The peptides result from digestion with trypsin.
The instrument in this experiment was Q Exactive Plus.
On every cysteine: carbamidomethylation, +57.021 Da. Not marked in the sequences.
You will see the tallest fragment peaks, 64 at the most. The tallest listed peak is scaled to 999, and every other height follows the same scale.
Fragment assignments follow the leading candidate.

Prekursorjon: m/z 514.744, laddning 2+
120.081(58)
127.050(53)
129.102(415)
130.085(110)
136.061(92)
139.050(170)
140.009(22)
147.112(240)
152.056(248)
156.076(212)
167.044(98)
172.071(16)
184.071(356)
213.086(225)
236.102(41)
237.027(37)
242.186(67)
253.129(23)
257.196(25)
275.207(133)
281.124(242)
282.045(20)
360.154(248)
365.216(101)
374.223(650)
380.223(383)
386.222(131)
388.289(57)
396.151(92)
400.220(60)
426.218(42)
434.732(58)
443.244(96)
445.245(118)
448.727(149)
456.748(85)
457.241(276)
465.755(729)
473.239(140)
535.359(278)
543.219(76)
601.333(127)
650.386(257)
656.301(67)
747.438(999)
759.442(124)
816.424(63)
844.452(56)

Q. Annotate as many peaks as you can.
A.
  120.081 imm F
  129.102 y1-H2O
  130.085 y1-NH3
  140.009 a1
  147.112 y1
  184.071 b2-H3PO4
  213.086 internal-PD
  242.186 internal-LK
  257.196 y2-H2O
  275.207 y2
  281.124 b3-H3PO4
  282.045 b2
  360.154 internal-PDF
  365.216 y6-H2O++
  374.223 y6++
  388.289 y3
  396.151 b4-H3PO4
  465.755 parent-H3PO4++
  473.239 internal-PDFL
  535.359 y4
  543.219 b5-H3PO4
  601.333 internal-PDFLK
  650.386 y5
  656.301 b6-H3PO4
  747.438 y6
  844.452 y7-NH3

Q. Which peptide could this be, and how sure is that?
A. S(+79.97)NPDFLKK
Confidence in the match: 0.99
Close rivals: none